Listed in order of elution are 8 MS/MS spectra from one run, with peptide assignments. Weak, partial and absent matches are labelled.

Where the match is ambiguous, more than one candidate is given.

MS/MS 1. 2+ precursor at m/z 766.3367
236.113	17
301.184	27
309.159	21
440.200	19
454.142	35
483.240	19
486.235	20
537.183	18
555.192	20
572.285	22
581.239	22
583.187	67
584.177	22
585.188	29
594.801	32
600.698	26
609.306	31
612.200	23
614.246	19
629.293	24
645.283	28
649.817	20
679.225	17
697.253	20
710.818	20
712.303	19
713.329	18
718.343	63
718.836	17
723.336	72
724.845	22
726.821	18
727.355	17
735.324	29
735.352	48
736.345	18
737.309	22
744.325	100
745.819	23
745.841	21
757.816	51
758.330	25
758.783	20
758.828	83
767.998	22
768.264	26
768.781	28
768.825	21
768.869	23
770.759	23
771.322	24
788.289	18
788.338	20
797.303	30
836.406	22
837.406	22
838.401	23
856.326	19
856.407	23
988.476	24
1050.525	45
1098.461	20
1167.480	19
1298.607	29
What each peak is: 572.29 = y4 | 735.35 = y5 +Y | 836.41 = y6 +T | 1050.53 = y8 +TL | 583.19 = b6 | 797.30 = b8 +LT | 629.29 = y10-NH3(2+) | 555.19 = a6 | 757.82 = parent-NH3(2+) | 837.41 = y6+i
Proposed peptide: C[Pyro-carbamidomethyl]GGSHTLTYPYHR
Probability: 35%
Alternatives: none

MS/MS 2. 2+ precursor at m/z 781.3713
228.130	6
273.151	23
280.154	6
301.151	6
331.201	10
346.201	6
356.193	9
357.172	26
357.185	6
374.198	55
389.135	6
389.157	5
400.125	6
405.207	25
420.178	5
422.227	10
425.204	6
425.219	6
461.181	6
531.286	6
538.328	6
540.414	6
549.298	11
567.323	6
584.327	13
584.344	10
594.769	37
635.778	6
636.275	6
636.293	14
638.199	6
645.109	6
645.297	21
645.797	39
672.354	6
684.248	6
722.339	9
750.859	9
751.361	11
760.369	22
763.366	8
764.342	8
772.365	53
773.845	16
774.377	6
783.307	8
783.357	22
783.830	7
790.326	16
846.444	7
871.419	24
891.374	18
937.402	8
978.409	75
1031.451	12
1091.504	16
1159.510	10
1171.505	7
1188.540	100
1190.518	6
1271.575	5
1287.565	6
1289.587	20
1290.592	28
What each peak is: 425.22 = y3 +SYR | 790.33 = y6 +YSD | 891.37 = y7 +T | 978.41 = y8 +S | 1091.50 = y9 +I | 1188.54 = y10 +P | 594.77 = y10(2+) | 1289.59 = y11 +T | 645.30 = y11(2+) | 273.15 = b2 +[Carbamyl]-TK | 374.20 = b3 +T | 584.34 = b5 +PI | 1171.51 = y10-NH3 | 1271.58 = y11-H2O | 636.29 = y11-H2O(2+) | 356.19 = b3-H2O | 357.17 = b3-NH3 | 346.20 = a3 | 772.37 = parent-H2O(2+) | 1290.59 = y11+i
Proposed peptide: [Carbamyl]-TKTPISTYSDSYR
Probability: 50%
Alternatives: TK[Carbamyl]TPISTYSDSYR (40%)
Too few site-determining ions to place the modification firmly.

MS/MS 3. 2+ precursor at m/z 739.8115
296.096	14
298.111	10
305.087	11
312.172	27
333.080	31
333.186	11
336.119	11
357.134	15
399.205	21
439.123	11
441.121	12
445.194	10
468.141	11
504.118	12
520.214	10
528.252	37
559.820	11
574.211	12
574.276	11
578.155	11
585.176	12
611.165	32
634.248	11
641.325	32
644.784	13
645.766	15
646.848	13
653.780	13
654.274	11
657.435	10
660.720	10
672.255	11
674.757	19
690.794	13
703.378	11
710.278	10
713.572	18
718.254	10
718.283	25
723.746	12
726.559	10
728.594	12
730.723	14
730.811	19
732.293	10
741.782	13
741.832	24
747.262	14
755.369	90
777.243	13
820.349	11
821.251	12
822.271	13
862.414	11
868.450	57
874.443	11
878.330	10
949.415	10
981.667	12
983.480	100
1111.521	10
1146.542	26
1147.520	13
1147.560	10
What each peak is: 312.17 = y2 +HR | 399.21 = y3 +S | 528.25 = y4 +E | 641.33 = y5 +L | 755.37 = y6 +N | 868.45 = y7 +I | 983.48 = y8 +D | 1146.54 = y9 +Y | 653.78 = y10(2+) +C[Carbamidomethyl] | 333.08 = b3 +GDC[Carbamidomethyl] | 611.17 = b5 +YD | 644.78 = y10-H2O(2+) | 821.25 = b7-NH3 | 305.09 = a3 | 730.81 = parent-H2O(2+) | 439.12 = internal DC[Carbamidomethyl]Y
Proposed peptide: GDC[Carbamidomethyl]YDINLESHR
Probability: 99%
Alternatives: none
Bond coverage: 9 of 11

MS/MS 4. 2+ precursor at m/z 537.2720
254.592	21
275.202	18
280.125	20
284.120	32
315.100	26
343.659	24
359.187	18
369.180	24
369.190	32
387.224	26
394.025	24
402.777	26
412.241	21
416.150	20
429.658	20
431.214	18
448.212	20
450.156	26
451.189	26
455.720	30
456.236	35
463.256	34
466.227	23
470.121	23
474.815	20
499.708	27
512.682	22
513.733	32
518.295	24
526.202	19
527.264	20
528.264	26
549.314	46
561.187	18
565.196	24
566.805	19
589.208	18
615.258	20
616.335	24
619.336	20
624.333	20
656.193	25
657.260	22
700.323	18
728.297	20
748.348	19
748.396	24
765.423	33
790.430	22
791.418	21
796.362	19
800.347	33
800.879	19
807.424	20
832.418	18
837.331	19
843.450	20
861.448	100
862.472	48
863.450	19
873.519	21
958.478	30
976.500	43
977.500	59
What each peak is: 275.20 = y2 +KK | 790.43 = y7 | 861.45 = y8 +A | 976.50 = y9 +D | 284.12 = b3 +PDA | 728.30 = b7 | 843.45 = y8-H2O | 958.48 = y9-H2O | 466.23 = b5-H2O | 528.26 = parent-H2O(2+)
Proposed peptide: PDASLEDAKK
Probability: 30%
Alternatives: none

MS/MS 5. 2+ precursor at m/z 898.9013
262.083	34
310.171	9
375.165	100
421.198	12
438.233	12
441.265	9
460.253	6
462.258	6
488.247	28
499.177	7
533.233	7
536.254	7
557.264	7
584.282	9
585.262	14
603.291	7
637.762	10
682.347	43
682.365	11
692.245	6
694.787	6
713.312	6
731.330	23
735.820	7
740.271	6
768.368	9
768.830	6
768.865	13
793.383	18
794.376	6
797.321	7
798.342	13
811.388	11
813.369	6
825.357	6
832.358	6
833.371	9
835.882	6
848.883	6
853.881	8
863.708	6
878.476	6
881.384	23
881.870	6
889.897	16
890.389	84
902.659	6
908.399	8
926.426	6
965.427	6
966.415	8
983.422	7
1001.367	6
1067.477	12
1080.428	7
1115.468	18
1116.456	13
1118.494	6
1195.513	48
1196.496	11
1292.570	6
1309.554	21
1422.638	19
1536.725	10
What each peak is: none
Proposed peptide: no reliable match

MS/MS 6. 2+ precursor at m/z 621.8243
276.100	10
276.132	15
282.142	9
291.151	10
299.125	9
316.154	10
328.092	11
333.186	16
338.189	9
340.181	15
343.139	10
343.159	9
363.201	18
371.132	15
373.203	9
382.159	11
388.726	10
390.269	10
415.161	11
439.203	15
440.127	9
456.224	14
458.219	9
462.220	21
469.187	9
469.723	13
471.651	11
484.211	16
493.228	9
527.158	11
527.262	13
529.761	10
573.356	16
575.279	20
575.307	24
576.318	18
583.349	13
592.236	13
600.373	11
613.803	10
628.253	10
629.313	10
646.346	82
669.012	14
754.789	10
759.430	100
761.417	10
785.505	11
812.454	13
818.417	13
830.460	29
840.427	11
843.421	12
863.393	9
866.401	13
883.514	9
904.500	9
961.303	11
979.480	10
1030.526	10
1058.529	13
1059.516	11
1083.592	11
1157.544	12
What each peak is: 333.19 = y3 +SAR | 462.22 = y4 +E | 575.31 = y5 +L | 646.35 = y6 +A | 759.43 = y7 +L | 830.46 = y8 +A | 1058.53 = y10 +D[Dehydrated]M | 529.76 = y10(2+) | 282.14 = b3 +LAD[Dehydrated] | 484.21 = b5 +MA | 316.15 = y3-NH3 | 629.31 = y6-NH3 | 812.45 = y8-H2O | 979.48 = b10-H2O | 456.22 = a5 | 371.13 = internal AD[Dehydrated]MA
Proposed peptide: LAD[Dehydrated]MALALESAR
Probability: 90%
Alternatives: none
Bond coverage: 8 of 11

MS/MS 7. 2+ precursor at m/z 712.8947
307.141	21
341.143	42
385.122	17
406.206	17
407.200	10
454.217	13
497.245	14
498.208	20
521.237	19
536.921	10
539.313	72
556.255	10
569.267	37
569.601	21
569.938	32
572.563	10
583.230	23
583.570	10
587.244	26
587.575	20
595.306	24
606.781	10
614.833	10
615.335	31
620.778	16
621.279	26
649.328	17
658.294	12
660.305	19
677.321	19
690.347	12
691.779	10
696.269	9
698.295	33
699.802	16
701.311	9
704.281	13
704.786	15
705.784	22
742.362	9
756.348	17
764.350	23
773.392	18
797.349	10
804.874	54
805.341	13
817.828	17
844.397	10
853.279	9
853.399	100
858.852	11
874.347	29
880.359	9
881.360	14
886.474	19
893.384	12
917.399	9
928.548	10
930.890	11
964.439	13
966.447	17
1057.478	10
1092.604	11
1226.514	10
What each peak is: 539.31 = y5 | 928.55 = y8 +YLI | 614.83 = y10(2+) +HY | 497.25 = b4 | 660.31 = b5 +Y | 773.39 = b6 +L | 886.47 = b7 +I
Proposed peptide: PVHYYLIPPPTK
Probability: 70%
Alternatives: none

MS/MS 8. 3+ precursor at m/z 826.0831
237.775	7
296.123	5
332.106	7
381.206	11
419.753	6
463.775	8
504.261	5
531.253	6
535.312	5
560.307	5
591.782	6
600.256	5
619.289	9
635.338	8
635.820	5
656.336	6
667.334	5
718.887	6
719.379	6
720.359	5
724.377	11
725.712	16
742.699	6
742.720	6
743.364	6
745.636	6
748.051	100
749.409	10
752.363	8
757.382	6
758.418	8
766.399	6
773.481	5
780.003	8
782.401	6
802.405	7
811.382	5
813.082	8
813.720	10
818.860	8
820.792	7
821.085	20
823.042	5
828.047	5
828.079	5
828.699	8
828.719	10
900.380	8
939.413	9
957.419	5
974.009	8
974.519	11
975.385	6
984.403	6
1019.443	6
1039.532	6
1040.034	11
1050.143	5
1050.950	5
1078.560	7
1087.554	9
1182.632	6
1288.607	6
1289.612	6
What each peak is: none
Proposed peptide: no reliable match

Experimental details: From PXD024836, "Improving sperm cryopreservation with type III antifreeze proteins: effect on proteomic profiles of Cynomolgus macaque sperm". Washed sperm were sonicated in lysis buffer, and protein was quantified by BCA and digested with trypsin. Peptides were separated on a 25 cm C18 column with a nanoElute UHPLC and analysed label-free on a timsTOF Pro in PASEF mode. Sample details: organism: Macaca fascicularis; material: sperm. Digestion enzyme: trypsin. Recorded on timsTOF Pro.